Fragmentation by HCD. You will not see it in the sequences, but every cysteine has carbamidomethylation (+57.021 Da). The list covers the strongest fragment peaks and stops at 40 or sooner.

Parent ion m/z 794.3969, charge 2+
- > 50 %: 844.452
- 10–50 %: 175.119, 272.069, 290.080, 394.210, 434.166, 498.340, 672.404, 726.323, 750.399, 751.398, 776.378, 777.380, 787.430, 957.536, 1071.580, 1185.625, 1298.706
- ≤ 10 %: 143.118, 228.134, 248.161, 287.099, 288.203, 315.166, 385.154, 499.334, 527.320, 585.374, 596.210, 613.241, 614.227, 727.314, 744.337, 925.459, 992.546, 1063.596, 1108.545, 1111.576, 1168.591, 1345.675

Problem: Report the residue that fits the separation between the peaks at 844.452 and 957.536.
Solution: A residue mass of 113.084, that of leucine or isoleucine (L/I), matches the observed gap of 113.084.

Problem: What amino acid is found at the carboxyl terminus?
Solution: Arginine (R).

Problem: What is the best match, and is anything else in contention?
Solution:
1. ECLNNIGDSSPLIR: near certain

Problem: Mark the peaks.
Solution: 175.119 is y1, 288.203 is y2, 498.340 is y4, 585.374 is y5, 672.404 is y6, 787.430 is y7, 844.452 is y8, 957.536 is y9, 1071.580 is y10, 1185.625 is y11, 1298.706 is y12, 290.080 is b2, 744.337 is b6, 1168.591 is y11-NH3, 272.069 is b2-H2O, 385.154 is b3-H2O, 613.241 is b5-H2O, 614.227 is b5-NH3, 726.323 is b6-H2O, 727.314 is b6-NH3, 228.134 is internal LN

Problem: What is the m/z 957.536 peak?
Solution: You are looking at y9 at m/z 957.536, which corresponds to the last 9 residues (IGDSSPLIR), charge 1+.

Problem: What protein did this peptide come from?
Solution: Transportin-1 (TNPO1, Q92973), residues 102 to 115.

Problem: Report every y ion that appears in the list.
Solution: y1, y2, y4, y5, y6, y7, y8, y9, y10, y11 and y12.

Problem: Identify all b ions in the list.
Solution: b2 and b6.